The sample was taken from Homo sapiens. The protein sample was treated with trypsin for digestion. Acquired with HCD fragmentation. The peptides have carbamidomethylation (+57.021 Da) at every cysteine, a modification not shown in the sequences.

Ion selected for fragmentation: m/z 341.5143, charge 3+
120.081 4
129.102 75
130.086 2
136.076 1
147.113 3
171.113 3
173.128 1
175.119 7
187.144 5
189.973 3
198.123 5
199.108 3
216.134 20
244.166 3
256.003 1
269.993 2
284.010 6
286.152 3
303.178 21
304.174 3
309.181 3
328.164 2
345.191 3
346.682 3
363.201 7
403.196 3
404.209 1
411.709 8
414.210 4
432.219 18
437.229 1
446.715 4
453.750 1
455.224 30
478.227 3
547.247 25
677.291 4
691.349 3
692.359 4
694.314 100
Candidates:
1. LSKFDEQR	99%
Modified residues: none | Calculated mass: 1021.5193 Da | Mass error: +1.8 ppm | Matched intensity: 68% | From protein: Aurora kinase A (AURKA, O14965) | Protein positions: 225-232 | Measured neutral mass: 1021.521 Da
Peaks accounted for:
175.119: y1
303.178: y2
432.219: y3
547.247: y4
694.314: y5
411.709: y6^2
455.224: y7^2
286.152: y2-NH3
414.210: y3-H2O
677.291: y5-NH3
403.196: y6-NH3^2
446.715: y7-NH3^2
173.128: a2
198.123: internal SK-H2O
216.134: internal SK
345.191: internal SKF-H2O
363.201: internal SKF
478.227: internal SKFD
120.081: imm(F)